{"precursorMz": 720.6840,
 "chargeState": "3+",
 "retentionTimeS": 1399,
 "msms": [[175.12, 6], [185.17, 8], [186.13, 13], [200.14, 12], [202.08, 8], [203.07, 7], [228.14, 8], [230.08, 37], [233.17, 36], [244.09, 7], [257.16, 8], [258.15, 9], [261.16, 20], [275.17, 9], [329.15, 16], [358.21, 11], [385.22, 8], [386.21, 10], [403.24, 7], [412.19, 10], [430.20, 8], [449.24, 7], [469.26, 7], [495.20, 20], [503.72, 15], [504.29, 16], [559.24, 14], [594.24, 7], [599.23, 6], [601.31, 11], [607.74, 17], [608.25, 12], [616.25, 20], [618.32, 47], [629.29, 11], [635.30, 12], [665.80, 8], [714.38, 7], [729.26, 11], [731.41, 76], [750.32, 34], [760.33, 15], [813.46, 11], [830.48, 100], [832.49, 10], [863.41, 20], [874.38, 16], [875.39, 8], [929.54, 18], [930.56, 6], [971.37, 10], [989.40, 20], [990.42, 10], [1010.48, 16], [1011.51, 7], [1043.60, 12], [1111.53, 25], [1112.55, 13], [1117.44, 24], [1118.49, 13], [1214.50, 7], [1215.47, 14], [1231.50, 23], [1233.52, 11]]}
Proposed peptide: FIAHC[Carbamidomethyl]MNDQNVVINTQQK - 0.99
Formula: C91H146N28O29S2 | Theoretical neutral mass: 2159.0252 Da | Precursor mass error: +2.3 ppm | Explained intensity: 63% | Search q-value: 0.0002 | Observed mass: 2159.030 Da | Stretches of unproven order: F1-I2, A3-H4, N14-T15, Q17-K18
Explained peaks: 200.14 -> internal IN-CO; 202.08 -> internal ND-CO; 228.14 -> internal IN; 230.08 -> internal ND; 233.17 -> a2; 244.09 -> internal DQ; 257.16 -> y2-H2O; 258.15 -> y2-NH3; 261.16 -> b2; 275.17 -> y2; 385.22 -> y3-H2O; 386.21 -> y3-NH3; 403.24 -> y3; 469.26 -> b4; 495.20 -> b8++; 559.24 -> b9++; 607.74 -> b10-NH3++; 616.25 -> b10++; 618.32 -> y5; 629.29 -> b5; 714.38 -> y6-NH3; 731.41 -> y6; 760.33 -> b6; 813.46 -> y7-NH3; 830.48 -> y7; 874.38 -> b7; 929.54 -> y8; 971.37 -> b8-H2O; 989.40 -> b8; 1043.60 -> y9; 1117.44 -> b9; 1231.50 -> b10

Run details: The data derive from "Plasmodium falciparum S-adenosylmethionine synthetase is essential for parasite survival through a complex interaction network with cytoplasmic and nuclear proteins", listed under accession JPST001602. Sample conditions: organism: Plasmodium falciparum; strain: NF54; extract: streptavidin pull-down of biotinylated proteins; method: nanoLC-MS/MS Orbitrap Exploris 480 DDA positive mode. The digestion used trypsin. Ions fragmented via HCD.